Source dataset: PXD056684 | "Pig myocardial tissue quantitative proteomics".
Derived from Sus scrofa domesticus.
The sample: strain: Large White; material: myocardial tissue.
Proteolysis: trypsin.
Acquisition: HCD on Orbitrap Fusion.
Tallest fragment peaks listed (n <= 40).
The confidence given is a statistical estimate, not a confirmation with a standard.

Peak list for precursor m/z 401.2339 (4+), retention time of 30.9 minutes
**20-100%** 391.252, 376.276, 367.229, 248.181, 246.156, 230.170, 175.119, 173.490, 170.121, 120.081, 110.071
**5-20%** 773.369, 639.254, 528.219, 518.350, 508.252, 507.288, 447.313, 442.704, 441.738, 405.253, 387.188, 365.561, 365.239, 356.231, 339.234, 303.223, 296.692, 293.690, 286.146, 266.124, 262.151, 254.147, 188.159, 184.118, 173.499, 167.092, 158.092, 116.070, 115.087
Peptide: [+229.1629]-K[+229.1629]IEAH[+57.0215]FDAR
Reliability: 55%
Also possible: none
Precursor neutral mass: 1600.906 Da
Fragment matches: 110.07 -> H immonium | 120.08 -> F immonium | 158.09 -> y(1)-NH3 | 175.12 -> y(1) | 230.17 -> intact tag | 246.16 -> y(2) | 365.56 -> b(5) 3+ | 387.19 -> y(6) 2+ | 442.70 -> y(7)-H2O 2+ | 508.25 -> y(4) | 528.22 -> internal AH[+57.0215]FD | 773.37 -> y(6)